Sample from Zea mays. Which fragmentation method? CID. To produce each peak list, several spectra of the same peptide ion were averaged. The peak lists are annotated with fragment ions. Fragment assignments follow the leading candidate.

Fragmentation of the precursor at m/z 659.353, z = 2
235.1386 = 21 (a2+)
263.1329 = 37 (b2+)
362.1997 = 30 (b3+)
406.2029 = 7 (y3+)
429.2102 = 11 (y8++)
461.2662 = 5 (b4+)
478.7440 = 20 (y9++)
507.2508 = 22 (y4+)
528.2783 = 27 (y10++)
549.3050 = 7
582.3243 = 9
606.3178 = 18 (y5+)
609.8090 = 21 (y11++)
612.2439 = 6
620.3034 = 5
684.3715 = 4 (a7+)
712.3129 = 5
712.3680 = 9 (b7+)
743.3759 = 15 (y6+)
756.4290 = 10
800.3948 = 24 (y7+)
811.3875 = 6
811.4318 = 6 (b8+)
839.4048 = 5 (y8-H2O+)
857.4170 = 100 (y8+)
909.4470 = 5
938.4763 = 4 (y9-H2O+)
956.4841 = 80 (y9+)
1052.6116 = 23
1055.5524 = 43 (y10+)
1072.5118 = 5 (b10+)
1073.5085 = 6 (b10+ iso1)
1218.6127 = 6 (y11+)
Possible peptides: {"VYVVGGHVTC[+57.0215]VK": "secure, 99%"}
Modified residues: carbamidomethylation on C10
Monoisotopic mass: 1316.6911 Da
Bond coverage: 10 of 11